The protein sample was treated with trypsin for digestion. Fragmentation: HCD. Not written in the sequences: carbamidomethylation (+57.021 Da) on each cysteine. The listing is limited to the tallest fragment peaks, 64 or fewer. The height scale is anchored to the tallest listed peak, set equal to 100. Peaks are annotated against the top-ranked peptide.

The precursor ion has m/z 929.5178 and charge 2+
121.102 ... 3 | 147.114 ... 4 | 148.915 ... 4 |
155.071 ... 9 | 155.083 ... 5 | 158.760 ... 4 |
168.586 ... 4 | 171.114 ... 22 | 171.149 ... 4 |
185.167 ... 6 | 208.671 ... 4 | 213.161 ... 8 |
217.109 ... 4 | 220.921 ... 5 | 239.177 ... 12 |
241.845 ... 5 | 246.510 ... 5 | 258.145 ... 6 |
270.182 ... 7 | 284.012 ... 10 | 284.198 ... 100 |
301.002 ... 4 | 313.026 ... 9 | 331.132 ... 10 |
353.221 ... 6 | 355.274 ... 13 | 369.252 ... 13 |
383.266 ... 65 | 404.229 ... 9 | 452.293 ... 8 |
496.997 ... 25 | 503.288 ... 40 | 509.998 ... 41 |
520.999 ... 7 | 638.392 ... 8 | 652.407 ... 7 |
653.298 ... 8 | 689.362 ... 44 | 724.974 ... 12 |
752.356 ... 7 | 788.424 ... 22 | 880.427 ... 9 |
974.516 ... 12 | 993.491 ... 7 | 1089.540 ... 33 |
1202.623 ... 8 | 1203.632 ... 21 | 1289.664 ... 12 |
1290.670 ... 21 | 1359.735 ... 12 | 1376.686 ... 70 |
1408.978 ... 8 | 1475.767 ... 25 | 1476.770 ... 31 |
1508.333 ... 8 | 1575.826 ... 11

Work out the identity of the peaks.
  147.114 y1
  171.114 b2
  185.167 internal-IV-CO
  213.161 internal-IV
  258.145 y2-H2O
  284.198 b3
  355.274 a4
  383.266 b4
  503.288 y4
  638.392 b7-H2O
  689.362 y5
  788.424 y6
  974.516 y7
  1089.540 y8
  1202.623 y9
  1289.664 y10
  1376.686 y11
  1475.767 y12
  1476.770 y12 isotope

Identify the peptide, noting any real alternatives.
* VAIVVSSLDWVWNLEK, probability 99%

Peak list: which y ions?
y1, y4, y5, y6, y7, y8, y9, y10, y11 and y12.

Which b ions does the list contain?
b2, b3 and b4.